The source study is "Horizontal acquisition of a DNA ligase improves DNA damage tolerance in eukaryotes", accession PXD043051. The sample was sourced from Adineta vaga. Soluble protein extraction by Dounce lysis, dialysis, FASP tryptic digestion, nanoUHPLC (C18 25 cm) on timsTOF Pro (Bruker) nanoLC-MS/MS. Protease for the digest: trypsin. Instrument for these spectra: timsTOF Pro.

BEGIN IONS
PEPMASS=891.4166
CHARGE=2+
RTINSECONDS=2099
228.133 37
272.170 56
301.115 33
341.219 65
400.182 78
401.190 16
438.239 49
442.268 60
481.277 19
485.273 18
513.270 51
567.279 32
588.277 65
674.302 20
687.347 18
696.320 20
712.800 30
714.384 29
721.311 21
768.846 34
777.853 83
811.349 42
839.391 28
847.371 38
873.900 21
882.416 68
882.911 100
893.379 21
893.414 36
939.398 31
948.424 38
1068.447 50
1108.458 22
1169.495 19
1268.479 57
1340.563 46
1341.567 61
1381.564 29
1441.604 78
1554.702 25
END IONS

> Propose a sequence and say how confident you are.
NLLTGNTEQDEEYQK
Assignment confidence: confident

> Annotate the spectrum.
882.911 is prec-NH3++, 777.853 is y13++, 1441.604 is y12, 882.416 is prec-H2O++, 341.219 is b3, 1341.567 is y11 isotope, 442.268 is b4, 1068.447 is y8, 438.239 is y3, 1340.563 is y11, 811.349 is y6, 228.133 is b2, 768.846 is y13-H2O++, 567.279 is y4, 939.398 is y7, 712.800 is y12-NH3++, 714.384 is b7, 1554.702 is y13, 721.311 is y12++, 696.320 is y5, 481.277 is b5-H2O, 1169.495 is y9
Likely co-fragmented peptide: NADVIC[+57.0215]C[+57.0215]TC[+57.0215]VGSGDPR/2 at m/z 890.88, with 301.115 is b3, 400.182 is b4, 513.270 is b5, 588.277 is y6, 687.347 is y7, 847.371 is y8, 948.424 is y9, 1108.458 is y10, 1268.479 is y11, 1381.564 is y12